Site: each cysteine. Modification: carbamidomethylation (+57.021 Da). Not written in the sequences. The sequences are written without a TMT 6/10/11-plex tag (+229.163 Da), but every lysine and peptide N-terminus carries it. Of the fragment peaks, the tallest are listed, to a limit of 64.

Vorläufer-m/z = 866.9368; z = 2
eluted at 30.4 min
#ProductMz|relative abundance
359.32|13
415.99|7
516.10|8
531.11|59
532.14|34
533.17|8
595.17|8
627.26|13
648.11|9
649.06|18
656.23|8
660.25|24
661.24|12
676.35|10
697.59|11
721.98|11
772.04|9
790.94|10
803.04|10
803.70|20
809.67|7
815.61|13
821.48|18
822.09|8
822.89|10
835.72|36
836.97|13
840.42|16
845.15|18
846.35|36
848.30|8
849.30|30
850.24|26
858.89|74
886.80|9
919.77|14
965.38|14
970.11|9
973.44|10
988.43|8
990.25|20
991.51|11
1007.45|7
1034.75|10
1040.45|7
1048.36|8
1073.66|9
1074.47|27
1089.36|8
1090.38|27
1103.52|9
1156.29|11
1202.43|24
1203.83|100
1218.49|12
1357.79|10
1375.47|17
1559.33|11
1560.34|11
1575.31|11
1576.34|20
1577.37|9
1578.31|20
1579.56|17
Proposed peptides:
  EGDESTAAVQGNGLR (confident)
Formula: C67[13C]4H118N21[15N]O28
Monoisotopic mass: 1731.8590 Da
Intensity explained: 26%
Bond coverage: 8 of 14
From protein: Na(+)/dicarboxylate cotransporter 3 (Slc13a3, Q91Y63)
Residues: 175-189
Taxon: Mus musculus
Annotated peaks: 516.10 -> y5, 1073.66 -> y11, 1202.43 -> y12 +E, 359.32 -> b1 +E, 415.99 -> b2 +G, 531.11 -> b3 +D, 660.25 -> b4 +E, 848.30 -> b6 +ST, 990.25 -> b8 +AA, 1089.36 -> b9 +V, 627.26 -> y6-NH3, 858.89 -> p-NH3(2+), 661.24 -> b4 iso1

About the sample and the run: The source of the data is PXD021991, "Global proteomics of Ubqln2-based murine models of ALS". Species listed for the study: Homo sapiens and Mus musculus. The proteins were cleaved with trypsin. The method of fragmentation was CID. Fragment masses are of low resolution, good to about 0.5 m/z.